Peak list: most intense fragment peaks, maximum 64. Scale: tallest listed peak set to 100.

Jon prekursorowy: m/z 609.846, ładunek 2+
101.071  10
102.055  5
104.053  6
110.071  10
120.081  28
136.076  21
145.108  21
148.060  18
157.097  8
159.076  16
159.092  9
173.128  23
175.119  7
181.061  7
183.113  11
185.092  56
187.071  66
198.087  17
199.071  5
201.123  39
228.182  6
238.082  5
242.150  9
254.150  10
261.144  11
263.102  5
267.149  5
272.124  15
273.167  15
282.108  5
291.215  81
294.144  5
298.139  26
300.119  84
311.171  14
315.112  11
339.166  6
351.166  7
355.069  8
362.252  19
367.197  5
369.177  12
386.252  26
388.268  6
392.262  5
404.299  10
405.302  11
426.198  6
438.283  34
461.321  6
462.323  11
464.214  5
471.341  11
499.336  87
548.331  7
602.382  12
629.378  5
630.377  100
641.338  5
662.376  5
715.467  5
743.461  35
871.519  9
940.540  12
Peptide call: (itraq4)-QLLMLQSLE
Certainty: 99%
Alternative assignments: none found
Modifications: an iTRAQ 4-plex tag on the N-terminus
Formula: C51[13C]3H95N12[15N]O16S
Theoretical neutral mass: 1217.6811 Da
Bond coverage: 8 of 8
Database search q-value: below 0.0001
Observed mass: 1217.677 Da
Stretches of unproven order: none
Assignments: Imm-Q (101.071), Imm-E (102.055), Imm-M (104.053), whole tag (145.108), y1 (148.060), y2 (261.144), b1 (273.167), b2 (386.252), a3 (471.341), b3 (499.336), a4 (602.382), b4 (630.377), a5 (715.467), b5 (743.461), b6 (871.519), b7-H2O (940.540)

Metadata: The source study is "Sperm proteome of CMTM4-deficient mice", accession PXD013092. The sample derives from Mus musculus. Sample conditions: material: sperm; itraq mix: Cmtm4 knockout and wild type. Peptides were produced with trypsin as the protease. Recorded on Q Exactive.